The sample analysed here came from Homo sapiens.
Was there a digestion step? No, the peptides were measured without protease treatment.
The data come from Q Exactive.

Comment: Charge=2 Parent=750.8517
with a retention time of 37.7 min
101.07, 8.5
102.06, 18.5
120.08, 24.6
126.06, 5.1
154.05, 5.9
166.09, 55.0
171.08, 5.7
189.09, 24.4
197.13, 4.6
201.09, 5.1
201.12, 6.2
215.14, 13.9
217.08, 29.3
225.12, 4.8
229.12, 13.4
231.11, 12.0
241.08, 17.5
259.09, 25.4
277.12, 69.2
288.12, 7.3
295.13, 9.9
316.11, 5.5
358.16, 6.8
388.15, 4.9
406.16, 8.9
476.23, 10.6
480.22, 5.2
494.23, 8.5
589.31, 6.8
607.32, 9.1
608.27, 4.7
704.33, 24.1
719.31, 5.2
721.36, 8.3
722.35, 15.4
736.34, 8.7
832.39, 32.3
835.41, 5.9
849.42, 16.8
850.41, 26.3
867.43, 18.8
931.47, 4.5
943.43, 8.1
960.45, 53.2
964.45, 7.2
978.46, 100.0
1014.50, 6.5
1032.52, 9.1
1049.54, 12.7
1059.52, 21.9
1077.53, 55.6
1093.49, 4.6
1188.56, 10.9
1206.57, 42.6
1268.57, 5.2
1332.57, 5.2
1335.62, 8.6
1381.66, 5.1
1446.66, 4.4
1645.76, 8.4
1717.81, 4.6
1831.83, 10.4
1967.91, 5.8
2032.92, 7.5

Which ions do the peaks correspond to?
* 101.07 = immonium Q
* 102.06 = a1
* 120.08 = immonium F
* 166.09 = y1
* 201.12 = internal LD-CO
* 215.14 = a2
* 225.12 = b2-H2O
* 229.12 = internal LD
* 241.08 = internal EE-H2O
* 259.09 = internal EE
* 277.12 = y2-H2O
* 295.13 = y2
* 358.16 = internal VEE
* 406.16 = y3-H2O
* 476.23 = b5-H2O
* 494.23 = b5
* 589.31 = b6-H2O
* 607.32 = b6
* 704.33 = b7-H2O
* 722.35 = b7
* 832.39 = b8-H2O
* 850.41 = b8
* 960.45 = b9-H2O
* 978.46 = b9
* 1049.54 = a10
* 1059.52 = b10-H2O
* 1077.53 = b10
* 1188.56 = b11-H2O
* 1206.57 = b11
* 1335.62 = b12

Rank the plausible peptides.
ELGGHLDQQVEEF
Match probability: 99%